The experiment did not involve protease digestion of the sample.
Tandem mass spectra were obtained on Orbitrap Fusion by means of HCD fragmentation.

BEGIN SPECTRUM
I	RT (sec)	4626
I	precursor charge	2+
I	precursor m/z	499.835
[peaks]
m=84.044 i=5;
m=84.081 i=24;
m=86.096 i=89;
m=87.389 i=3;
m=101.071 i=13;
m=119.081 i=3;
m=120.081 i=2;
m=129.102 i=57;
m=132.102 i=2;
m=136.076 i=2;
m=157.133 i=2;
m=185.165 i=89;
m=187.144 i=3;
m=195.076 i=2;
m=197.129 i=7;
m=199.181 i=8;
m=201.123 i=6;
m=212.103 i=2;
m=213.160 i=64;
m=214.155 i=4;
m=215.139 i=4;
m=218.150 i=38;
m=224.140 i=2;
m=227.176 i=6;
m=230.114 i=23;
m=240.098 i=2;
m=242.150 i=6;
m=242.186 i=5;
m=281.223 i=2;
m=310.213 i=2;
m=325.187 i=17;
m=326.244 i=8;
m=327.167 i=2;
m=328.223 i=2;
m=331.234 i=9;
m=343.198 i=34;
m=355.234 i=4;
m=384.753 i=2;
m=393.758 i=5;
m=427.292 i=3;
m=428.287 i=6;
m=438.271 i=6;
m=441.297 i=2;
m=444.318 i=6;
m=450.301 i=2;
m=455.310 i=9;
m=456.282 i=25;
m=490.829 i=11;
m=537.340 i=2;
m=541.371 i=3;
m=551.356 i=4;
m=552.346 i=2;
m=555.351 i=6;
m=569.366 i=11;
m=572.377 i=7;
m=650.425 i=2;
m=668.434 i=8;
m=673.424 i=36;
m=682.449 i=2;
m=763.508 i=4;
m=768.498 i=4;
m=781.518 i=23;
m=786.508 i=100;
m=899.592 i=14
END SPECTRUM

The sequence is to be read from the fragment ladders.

Precursor neutral mass is 997.655 Da (m/z 499.835, charge state 2+).

y series (read from the C-terminus; start 19.018, water plus a proton):
y2 218.150: +199.132 = possibly A + K (order not shown)
y3 331.234: +113.084 = L/I
y4 444.318: +113.084 = L/I
y5 572.377: +128.059 = Q
y6 673.424: +101.047 = T
y7 786.508: +113.084 = L/I
y8 899.592: +113.084 = L/I
Last y ion to whole peptide (MH+): 99.07 = V

Here is the b series, read from the N-terminus and starting from a proton (1.007):
b2 213.160: +212.153 = possibly L/I + V (order not shown)
b3 326.244: +113.084 = L/I
b4 427.292: +101.048 = T
b5 555.351: +128.059 = Q
b6 668.434: +113.083 = L/I
b7 781.518: +113.084 = L/I
(MH+ - H2O) less the final b ion: 199.13 = possibly A + K (order not shown)

Putting the steps together: VLLTQLL<199.132>. This is not a full sequence. L = Leu or Ile.

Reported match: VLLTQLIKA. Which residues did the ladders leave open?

- KA: calculated 199.132, observed 199.132
Calculated mass 997.654 Da; observed 997.655 Da.

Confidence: high, 99%
Interpreted peaks: 218.150 -> y2 +KA | 331.234 -> y3 +I | 444.318 -> y4 +L | 572.377 -> y5 +Q | 673.424 -> y6 +T | 786.508 -> y7 +L | 393.758 -> y7(2+) | 899.592 -> y8 +L | 450.301 -> y8(2+) | 213.160 -> b2 +VL | 326.244 -> b3 +L | 427.292 -> b4 +T | 555.351 -> b5 +Q | 668.434 -> b6 +L | 781.518 -> b7 +I | 455.310 -> b8(2+) +K | 201.123 -> y2-NH3 | 768.498 -> y7-H2O | 384.753 -> y7-H2O(2+) | 441.297 -> y8-H2O(2+) | 537.340 -> b5-H2O | 650.425 -> b6-H2O | 763.508 -> b7-H2O | 185.165 -> a2 | 490.829 -> p-H2O(2+) | 187.144 -> internal-LT-CO | 197.129 -> internal-LT-H2O | 199.181 -> internal-LL-CO | 212.103 -> internal-TQ-H2O | 214.155 -> internal-QL-CO | 215.139 -> internal-LT | 227.176 -> internal-LL | 230.114 -> internal-TQ | 242.150 -> internal-QL | 242.186 -> internal-IK | 310.213 -> internal-LLT-H2O | 325.187 -> internal-LTQ-H2O | 328.223 -> internal-LLT | 343.198 -> internal-LTQ | 355.234 -> internal-QLI | 456.282 -> internal-LLTQ | 84.044 -> imm(Q-NH3) | 84.081 -> imm(K-NH3) | 86.096 -> imm(L/I) | 101.071 -> imm(Q)